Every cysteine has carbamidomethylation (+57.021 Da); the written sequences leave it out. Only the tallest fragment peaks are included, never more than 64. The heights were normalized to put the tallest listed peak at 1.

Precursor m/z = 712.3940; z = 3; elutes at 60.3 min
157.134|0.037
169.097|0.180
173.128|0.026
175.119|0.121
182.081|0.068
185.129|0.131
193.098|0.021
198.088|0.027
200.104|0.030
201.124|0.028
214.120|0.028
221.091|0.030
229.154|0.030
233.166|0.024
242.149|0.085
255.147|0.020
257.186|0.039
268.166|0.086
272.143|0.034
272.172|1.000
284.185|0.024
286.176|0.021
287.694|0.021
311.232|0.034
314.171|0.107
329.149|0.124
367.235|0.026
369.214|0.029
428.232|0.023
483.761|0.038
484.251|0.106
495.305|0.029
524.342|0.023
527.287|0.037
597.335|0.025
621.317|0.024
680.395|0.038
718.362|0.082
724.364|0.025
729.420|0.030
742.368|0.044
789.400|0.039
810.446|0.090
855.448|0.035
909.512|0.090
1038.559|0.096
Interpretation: IAELATVAQSIEVVNLPDPR (0.90)
Modified residues: none | Calculated monoisotopic mass: 2134.1634 Da | Intensity explained: 60% | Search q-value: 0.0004 | Source protein: Lipoprotein (MXAN_3992, Q1D5A1) | Neutral mass: 2134.160 Da | Stretches of unproven order: I1-A2, L4-I11, V14-N15, P17-D18
Fragment annotation:
m/z 272.172: y2+
m/z 185.129: b2+
m/z 175.119: y1+
m/z 314.171: b3+
m/z 484.251: y4+
m/z 1038.559: y9+
m/z 810.446: y7+
m/z 909.512: y8+
m/z 680.395: b7-H2O+
m/z 157.134: a2+
m/z 200.104: internal AQ
m/z 214.120: internal VN
m/z 201.124: internal TV
m/z 173.128: internal TV-CO
m/z 597.335: y5+
m/z 286.176: a3+
m/z 255.147: y2-NH3+

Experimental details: Organism(s): Myxococcus xanthus DK 1622. Sample details: strain: DK1622 derivative. Enzyme: trypsin. Acquired on Q Exactive.